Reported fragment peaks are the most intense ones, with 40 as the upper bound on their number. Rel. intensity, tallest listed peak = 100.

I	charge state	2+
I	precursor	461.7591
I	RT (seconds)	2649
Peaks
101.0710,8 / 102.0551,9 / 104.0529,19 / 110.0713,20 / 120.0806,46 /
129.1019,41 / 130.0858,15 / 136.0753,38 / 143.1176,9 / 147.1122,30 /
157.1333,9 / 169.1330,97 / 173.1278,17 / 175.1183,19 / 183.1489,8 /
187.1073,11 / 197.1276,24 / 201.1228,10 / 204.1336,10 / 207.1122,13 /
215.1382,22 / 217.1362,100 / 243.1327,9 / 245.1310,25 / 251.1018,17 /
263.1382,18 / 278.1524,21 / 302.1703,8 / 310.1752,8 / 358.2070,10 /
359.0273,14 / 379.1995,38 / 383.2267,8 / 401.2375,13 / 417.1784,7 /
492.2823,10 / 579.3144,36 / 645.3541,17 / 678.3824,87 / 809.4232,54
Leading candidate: IMVSITMK
Conf.: 0.99
Mods: none | Monoisotopic mass: 921.5027 Da | Matched intensity: 60% | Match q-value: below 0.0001 | From protein: Arp2/3 complex 34 kDa subunit (LOC116308718, A0A6P8J5R1) | Location: 51-58 | Observed mass: 921.504 Da
Labelled peaks:
- M immonium, 104.0529
- y1-H2O, 129.1019
- y1-NH3, 130.0858
- y1, 147.1122
- int. SI-CO, 173.1278
- int. VS, 187.1073
- int. IT-H2O, 197.1276
- int. SI, 201.1228
- int. IT, 215.1382
- a2, 217.1362
- b2, 245.1310
- y2, 278.1524
- int. SIT, 302.1703
- y3, 379.1995
- int. VSIT, 401.2375
- y4, 492.2823
- y5, 579.3144
- y6, 678.3824
- y7, 809.4232

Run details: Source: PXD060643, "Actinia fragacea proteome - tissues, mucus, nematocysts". The sample was prepared from Actinia fragacea. Recorded for this sample: material: nematocysts; extract: SDT buffer protein extract, trypsin digest. The protease here was trypsin. Source instrument: Q Exactive HF.